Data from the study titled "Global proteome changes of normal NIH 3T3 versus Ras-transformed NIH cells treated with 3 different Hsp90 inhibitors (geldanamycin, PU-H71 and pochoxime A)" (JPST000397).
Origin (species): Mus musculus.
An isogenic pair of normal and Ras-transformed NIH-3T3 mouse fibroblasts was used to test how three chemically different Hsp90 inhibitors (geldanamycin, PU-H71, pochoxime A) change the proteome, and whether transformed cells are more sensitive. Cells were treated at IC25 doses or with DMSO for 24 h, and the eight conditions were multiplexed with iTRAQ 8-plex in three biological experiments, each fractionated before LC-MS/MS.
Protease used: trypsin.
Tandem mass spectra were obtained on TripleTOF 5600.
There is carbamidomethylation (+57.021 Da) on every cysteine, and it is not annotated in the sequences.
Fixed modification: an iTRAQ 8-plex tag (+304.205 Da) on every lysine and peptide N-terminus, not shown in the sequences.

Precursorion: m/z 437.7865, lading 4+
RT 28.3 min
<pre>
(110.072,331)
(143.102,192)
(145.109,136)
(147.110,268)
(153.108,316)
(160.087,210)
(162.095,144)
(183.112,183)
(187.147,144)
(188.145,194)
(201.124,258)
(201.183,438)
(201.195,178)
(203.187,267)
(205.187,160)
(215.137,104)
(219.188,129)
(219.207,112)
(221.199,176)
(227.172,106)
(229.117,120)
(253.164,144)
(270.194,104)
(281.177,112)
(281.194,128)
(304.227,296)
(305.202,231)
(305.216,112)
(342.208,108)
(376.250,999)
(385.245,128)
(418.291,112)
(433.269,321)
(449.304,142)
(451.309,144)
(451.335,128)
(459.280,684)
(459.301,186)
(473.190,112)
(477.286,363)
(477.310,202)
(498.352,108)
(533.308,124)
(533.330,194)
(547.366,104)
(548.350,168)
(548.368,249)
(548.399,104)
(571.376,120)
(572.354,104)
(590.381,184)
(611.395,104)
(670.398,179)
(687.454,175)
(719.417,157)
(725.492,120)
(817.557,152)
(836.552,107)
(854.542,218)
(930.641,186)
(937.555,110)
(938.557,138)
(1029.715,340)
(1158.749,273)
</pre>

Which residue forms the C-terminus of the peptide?
K, that is, lysine.

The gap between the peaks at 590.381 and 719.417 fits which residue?
Between the peaks lies a gap of 129.036, matching glutamate (E), for which the residue mass is 129.043.

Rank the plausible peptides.
ATLEVILRPK [very strong, 99%]

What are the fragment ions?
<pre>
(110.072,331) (n/a)
(143.102,192) (n/a)
(145.109,136) (n/a)
(147.110,268) (n/a)
(153.108,316) (n/a)
(160.087,210) (n/a)
(162.095,144) (n/a)
(183.112,183) (n/a)
(187.147,144) (n/a)
(188.145,194) (n/a)
(201.124,258) (n/a)
(201.183,438) (n/a)
(201.195,178) (n/a)
(203.187,267) (n/a)
(205.187,160) (n/a)
(215.137,104) (n/a)
(219.188,129) (n/a)
(219.207,112) (n/a)
(221.199,176) (n/a)
(227.172,106) (n/a)
(229.117,120) (n/a)
(253.164,144) (n/a)
(270.194,104) (n/a)
(281.177,112) (n/a)
(281.194,128) (n/a)
(304.227,296) (n/a)
(305.202,231) (n/a)
(305.216,112) (n/a)
(342.208,108) (n/a)
(376.250,999) (b1)
(385.245,128) (n/a)
(418.291,112) (n/a)
(433.269,321) (n/a)
(449.304,142) (a2)
(451.309,144) (n/a)
(451.335,128) (n/a)
(459.280,684) (n/a)
(459.301,186) (n/a)
(473.190,112) (n/a)
(477.286,363) (n/a)
(477.310,202) (n/a)
(498.352,108) (n/a)
(533.308,124) (n/a)
(533.330,194) (n/a)
(547.366,104) (n/a)
(548.350,168) (n/a)
(548.368,249) (y2)
(548.399,104) (n/a)
(571.376,120) (n/a)
(572.354,104) (n/a)
(590.381,184) (b3)
(611.395,104) (n/a)
(670.398,179) (n/a)
(687.454,175) (n/a)
(719.417,157) (b4)
(725.492,120) (n/a)
(817.557,152) (y4)
(836.552,107) (n/a)
(854.542,218) (n/a)
(930.641,186) (y5)
(937.555,110) (n/a)
(938.557,138) (n/a)
(1029.715,340) (y6)
(1158.749,273) (y7)
</pre>